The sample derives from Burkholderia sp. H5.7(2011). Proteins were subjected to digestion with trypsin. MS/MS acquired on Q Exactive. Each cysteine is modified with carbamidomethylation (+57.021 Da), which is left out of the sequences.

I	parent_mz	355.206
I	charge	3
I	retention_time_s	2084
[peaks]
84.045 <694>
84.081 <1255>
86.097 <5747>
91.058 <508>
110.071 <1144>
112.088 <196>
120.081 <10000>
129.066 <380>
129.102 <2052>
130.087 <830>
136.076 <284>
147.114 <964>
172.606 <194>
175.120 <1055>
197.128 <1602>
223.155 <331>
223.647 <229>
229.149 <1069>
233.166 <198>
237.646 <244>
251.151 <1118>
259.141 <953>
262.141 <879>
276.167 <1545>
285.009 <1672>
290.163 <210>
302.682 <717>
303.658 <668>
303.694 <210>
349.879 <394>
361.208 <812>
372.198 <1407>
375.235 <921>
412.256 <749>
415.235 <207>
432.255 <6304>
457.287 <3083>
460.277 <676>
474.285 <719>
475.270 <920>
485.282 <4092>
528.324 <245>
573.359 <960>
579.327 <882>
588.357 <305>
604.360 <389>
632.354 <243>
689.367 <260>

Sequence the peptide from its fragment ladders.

The neutral mass of the precursor (m/z 355.206, 3+) is 1062.596 Da.

Take water plus a proton (19.018) as the start and read the y series from the C-terminus:
y1 175.120: +156.102 = R
y2 276.167: +101.047 = T
y3 375.235: +99.068 = V
y4 432.255: +57.020 = G
y5 579.327: +147.072 = F
End of the y ladder to MH+: 484.28 = a gap of unknown composition

b series, N-terminal residue first, counted from a proton (1.007):
b? 372.198: +371.191 = a gap of unknown composition
b? 485.282: +113.084 = L/I
b? 632.354: +147.072 = F
b? 689.367: +57.013 = G
From the last b ion to the whole peptide (MH+ - H2O): 356.23 = a gap of unknown composition

Reading, N- to C-terminus: (371.191 Da)LFGVTR (unresolved stretches are given as masses). L is written for L/I.

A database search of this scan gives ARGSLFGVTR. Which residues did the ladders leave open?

- ARGS: calculated 371.192, observed 371.191
Calculated mass 1062.593 Da; observed 1062.596 Da.

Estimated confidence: 0.99
Annotated peaks: 86.10 imm L/I, 112.09 imm R-NH3, 120.08 imm F, 175.12 y1, 259.14 y2-NH3, 276.17 y2, 290.16 y5++, 372.20 b4, 375.24 y3, 415.24 y4-NH3, 432.26 y4, 457.29 a5, 485.28 b5, 579.33 y5, 604.36 a6, 632.35 b6, 689.37 b7